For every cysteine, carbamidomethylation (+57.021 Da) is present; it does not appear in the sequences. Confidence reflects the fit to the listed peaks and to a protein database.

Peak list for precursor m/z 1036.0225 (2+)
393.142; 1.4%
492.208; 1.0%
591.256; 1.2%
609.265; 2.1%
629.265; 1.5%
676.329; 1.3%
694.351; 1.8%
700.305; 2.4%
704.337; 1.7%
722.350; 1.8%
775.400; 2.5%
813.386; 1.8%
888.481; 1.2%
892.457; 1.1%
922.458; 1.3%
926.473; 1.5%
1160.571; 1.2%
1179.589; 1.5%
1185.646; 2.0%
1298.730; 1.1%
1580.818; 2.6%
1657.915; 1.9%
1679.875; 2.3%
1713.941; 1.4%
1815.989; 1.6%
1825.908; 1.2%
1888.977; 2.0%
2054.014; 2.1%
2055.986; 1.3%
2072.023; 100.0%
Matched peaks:
mz,ion
591.256,b5-H2O
609.265,b5
676.329,y6-H2O
694.351,y6
704.337,b6-H2O
722.350,b6
892.457,b8
922.458,y8
1179.589,y11
Best match: YTSWAIGLSVADLAESIM(+15.99)K
P(correct): 90%
Could also be: none
Mods: oxidation on M18 | Theoretical neutral mass: 2070.0343 Da | Precursor error: -1.9 ppm | Bond coverage: 5 of 18 | Source protein: L-lactate dehydrogenase A chain (Ldha, P06151) | Position in protein: 247-265 | Taxon: Mus musculus | Measured neutral mass: 2070.030 Da | Peptide ends: one end was not made by the enzyme | Stretches of unproven order: Y1-A5, G7-L8, S9-A11, D12-L13, A14-K19

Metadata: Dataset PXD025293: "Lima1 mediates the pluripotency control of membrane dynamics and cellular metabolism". The sample was sourced from Mus musculus. Sample conditions: treatment: proximity-dependent biotinylation of Lima1 interactors; extract: anti-biotin antibody enrichment of biotinylated peptides. Proteins were subjected to digestion with trypsin. Measurements were performed with timsTOF Pro as the instrument. Where isotope peaks gave a fragment's charge, it was converted to its singly charged m/z.